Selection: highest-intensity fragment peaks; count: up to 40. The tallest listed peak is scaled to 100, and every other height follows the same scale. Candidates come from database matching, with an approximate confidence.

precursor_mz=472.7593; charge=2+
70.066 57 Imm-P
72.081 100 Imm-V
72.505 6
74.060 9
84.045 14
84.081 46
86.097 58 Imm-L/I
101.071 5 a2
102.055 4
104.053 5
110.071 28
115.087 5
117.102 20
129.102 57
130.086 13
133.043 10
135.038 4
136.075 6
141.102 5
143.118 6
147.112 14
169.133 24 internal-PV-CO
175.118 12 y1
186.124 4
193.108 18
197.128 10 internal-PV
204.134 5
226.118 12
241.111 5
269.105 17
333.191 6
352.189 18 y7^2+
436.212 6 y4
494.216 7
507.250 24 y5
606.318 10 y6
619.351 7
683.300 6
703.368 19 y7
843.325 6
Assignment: AGIPVASSSR
How sure: 0.99
Could also be: none
Modifications: none | Calculated mass: 943.5087 Da | Matched intensity: 50% | Bonds covered: 5 of 9 | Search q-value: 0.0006 | Protein: histidine kinase (NITMOv2_1112, A0A0K2G9B4) | Species: Nitrospira moscoviensis | Measured neutral mass: 943.504 Da

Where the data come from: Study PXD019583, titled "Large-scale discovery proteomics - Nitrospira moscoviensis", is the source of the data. The specimen is from Nitrospira moscoviensis. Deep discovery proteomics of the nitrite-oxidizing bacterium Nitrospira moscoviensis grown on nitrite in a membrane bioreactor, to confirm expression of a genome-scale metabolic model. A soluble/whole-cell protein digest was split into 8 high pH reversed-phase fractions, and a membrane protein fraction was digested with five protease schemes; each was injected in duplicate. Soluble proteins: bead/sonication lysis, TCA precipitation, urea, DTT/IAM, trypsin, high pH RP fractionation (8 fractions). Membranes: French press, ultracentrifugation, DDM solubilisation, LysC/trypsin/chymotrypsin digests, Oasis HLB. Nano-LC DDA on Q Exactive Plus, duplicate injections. Sample conditions: run type: fraction series; strain: M-1; genome: NZ_CP011801.1; material: cells; medium: NOB mineral salts medium with nitrite; setting: membrane bioreactor, steady state; extract: soluble protein fraction, high pH reversed-phase fractionated; fraction: high pH fraction 3. Enzyme: trypsin.